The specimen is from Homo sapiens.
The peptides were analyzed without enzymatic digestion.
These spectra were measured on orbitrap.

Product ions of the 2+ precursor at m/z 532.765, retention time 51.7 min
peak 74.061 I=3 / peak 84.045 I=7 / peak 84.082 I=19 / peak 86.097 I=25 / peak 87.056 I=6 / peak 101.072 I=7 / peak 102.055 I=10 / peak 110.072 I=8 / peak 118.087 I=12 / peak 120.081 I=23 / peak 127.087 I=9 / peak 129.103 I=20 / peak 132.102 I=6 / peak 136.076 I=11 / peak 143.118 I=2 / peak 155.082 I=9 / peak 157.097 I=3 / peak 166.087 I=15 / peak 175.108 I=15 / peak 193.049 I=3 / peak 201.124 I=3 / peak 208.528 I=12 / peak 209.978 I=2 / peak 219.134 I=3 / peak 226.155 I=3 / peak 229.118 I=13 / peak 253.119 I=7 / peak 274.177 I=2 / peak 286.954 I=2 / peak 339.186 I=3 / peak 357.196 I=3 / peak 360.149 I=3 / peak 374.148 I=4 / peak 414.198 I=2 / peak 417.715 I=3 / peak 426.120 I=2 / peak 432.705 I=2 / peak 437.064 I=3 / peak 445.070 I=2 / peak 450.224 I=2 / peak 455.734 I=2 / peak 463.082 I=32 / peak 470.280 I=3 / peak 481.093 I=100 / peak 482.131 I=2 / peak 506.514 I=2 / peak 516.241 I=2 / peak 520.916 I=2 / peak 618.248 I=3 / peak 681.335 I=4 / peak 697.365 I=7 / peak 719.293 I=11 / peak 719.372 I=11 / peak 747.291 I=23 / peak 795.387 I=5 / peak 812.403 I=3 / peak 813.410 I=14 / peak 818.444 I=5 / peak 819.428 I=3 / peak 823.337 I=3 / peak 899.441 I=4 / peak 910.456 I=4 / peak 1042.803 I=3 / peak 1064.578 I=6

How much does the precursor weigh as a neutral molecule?
A neutral mass of 1063.515 Da follows from (m/z − 1.00728) × 2.

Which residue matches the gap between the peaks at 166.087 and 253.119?
A difference of 87.032 is observed; it matches serine (S), residue mass 87.032.

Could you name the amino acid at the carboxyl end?
Phenylalanine, symbol F.

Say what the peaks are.
166.087: y1, 253.119: y2, 226.155: b2, 357.196: b3, 470.280: b4, 812.403: b7, 899.441: b8, 450.224: b8²⁺, 339.186: b3-H2O, 681.335: b6-NH3, 795.387: b7-NH3, 84.082: imm(K-NH3), 86.097: imm(L/I), 87.056: imm(N), 120.081: imm(F)

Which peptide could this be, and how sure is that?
{"KPMLNNNSF": 0.99}

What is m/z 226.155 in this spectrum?
You are looking at b2 at m/z 226.155, which corresponds to the first 2 residues (KP), charge 1+.